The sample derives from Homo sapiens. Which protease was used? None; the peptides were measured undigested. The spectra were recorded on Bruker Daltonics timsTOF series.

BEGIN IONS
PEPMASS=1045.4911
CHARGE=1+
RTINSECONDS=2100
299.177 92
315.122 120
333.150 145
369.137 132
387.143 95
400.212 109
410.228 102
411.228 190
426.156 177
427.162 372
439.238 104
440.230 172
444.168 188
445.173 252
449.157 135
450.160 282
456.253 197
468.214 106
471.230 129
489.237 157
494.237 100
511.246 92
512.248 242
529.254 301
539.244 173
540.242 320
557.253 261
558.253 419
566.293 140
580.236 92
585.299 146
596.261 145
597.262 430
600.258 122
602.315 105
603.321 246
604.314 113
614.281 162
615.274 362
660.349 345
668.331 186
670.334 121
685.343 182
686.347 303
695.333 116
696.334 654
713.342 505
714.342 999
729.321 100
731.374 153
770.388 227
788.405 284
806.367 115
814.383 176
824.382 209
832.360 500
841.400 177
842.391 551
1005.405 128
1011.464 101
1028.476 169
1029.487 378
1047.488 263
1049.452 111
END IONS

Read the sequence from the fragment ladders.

A neutral mass of 1044.484 Da follows from the precursor at m/z 1045.4911 with charge 1+.

y series, read from the C-terminus, starting from water plus a proton (19.018):
y2 333.150: +314.132 = a gap that may be Q + W (this step gives no order)
y(n) 489.237: +156.087 = a gap that may be R, or G + V (this step gives no order)
y(n) 602.315: +113.078 = L/I
Going from the last y ion to the whole peptide (MH+): 443.18 = a gap, left open

b ions read from the N-terminal end; the starting point is a proton (1.007):
b(n) 387.143: +386.136 = a gap, left open
b(n) 444.168: +57.025 = G
b(n) 557.253: +113.085 = L/I
b(n) 614.281: +57.028 = G
b(n) 713.342: +99.061 = V
b(n) 841.400: +128.058 = Q
What remains between the final b ion and the whole peptide (MH+, less water)? 186.08 = W

Sequence with mass gaps: [386.136]GLGVQW. Mass does not tell L from I, so L stands for either.

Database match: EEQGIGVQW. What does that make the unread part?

EEQ accounts for the 386.136 gap (calc. 386.144).
Peptide mass: 1044.488 Da (calculated).

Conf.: 0.99
Ions assigned: 315.122 is int(EQG); 333.150 is y(2); 387.143 is b(3); 426.156 is b(4)-H2O; 444.168 is b(4); 471.230 is y(4)-H2O; 489.237 is y(4); 529.254 is a(5); 539.244 is b(5)-H2O; 540.242 is b(5)-NH3; 557.253 is b(5); 585.299 is y(5)-NH3; 596.261 is b(6)-H2O; 597.262 is b(6)-NH3; 602.315 is y(5); 614.281 is b(6); 685.343 is a(7); 695.333 is b(7)-H2O; 696.334 is b(7)-NH3; 713.342 is b(7); 770.388 is y(7)-NH3; 824.382 is b(8)-NH3; 841.400 is b(8); 1028.476 is prec-NH3